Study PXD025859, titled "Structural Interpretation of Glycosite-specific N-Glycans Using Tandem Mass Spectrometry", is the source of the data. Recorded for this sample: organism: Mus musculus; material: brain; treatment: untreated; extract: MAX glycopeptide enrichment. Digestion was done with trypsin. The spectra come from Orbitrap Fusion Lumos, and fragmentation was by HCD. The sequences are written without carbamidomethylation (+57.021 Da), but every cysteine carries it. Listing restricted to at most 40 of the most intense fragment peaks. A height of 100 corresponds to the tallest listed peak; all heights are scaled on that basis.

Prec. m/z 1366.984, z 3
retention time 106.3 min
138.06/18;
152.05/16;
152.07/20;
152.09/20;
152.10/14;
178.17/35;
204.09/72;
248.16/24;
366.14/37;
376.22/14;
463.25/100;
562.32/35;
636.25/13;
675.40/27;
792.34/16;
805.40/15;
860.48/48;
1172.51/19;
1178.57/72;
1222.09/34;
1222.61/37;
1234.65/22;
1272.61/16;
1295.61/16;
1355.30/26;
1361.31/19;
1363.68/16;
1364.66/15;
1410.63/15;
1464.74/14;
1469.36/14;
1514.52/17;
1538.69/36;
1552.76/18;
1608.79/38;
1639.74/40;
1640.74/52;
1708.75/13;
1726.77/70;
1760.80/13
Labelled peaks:
248.16: y2
376.22: y3
463.25: y4
562.32: y5
675.40: y6
860.48: y8
1178.57: y22^2+
1222.09: y23^2+
1234.65: y11
1272.61: y24^2+
1295.61: b11-NH3
1361.31: prec-NH3^3+
1410.63: b12-NH3
1464.74: y13
1538.69: b14-NH3
1608.79: y15
1639.74: b15-NH3
1640.74: b15-NH3 iso1
1726.77: b16-NH3
1760.80: b33-NH3^2+
Top candidate: QPLQFHVFDAEDGATSPSSDTFLGSTECTLGQIVSQTK
ID confidence: fairly high, 90%
Alternatives: n/a
Theoretical neutral mass: 4097.9164 Da
Explained intensity: 61%
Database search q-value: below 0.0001
From protein: Copine-6 (Cpne6, Q9Z140)
Residues: 85-122
Protein's organism: Mus musculus
Neutral mass: 4097.930 Da
Residues whose order the peaks leave open: Q1-A14, P17-L23, G24-S25, T26-E27, C28-L30, G31-Q32, T37-K38